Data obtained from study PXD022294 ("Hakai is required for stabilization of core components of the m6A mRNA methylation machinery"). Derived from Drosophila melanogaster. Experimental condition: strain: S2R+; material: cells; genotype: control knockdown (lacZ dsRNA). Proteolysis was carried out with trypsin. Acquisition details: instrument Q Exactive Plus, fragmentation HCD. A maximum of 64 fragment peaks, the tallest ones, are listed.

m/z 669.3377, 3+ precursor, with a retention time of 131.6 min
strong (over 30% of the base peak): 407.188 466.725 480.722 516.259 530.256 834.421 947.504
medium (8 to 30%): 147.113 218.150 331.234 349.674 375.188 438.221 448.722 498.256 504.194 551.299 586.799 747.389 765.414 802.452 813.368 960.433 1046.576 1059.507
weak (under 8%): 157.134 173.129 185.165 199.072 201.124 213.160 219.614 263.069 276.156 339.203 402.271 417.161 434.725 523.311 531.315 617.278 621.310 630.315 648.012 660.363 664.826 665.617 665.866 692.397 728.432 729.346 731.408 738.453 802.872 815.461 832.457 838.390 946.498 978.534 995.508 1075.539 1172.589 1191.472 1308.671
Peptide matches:
1. RSGHIM[+15.9949]DFVISSEEAIAK, probability 0.99
Modified residues: oxidation on M6; Elemental formula: C86H140N24O29S; Precursor error: -1.3 ppm; Neutral mass: 2004.991 Da; Order not shown by the fragments: R1-H4
Fragment annotation:
y1 147.113
internal-VI-CO 185.165
y2-NH3 201.124
internal-VI 213.160
y2 218.150
b4(2+) 219.614
internal-M[+15.9949]D 263.069
b5(2+) 276.156
y3 331.234
b6(2+) 349.674
y4 402.271
b7(2+) 407.188
internal-SEEA 417.161
b4 438.221
b8(2+) 480.722
b9(2+) 530.256
y5 531.315
b10(2+) 586.799
b11-H2O(2+) 621.310
b11(2+) 630.315
y6 660.363
b12-H2O(2+) 664.826
b13-H2O(2+) 729.346
y7 747.389
b14(2+) 802.872
b7 813.368
y8 834.421
b15(2+) 838.390
y9 947.504
b8 960.433
b9-CH4SO 995.508
y10 1046.576
b9 1059.507
b10 1172.589
y12 1308.671
Probable co-eluting peptide: QAAIAGQLRPLPGQTVENTADELRK, 4+, precursor 669.87. Ions: y6 731.408, y7 832.457, y8 946.498, y9 1075.539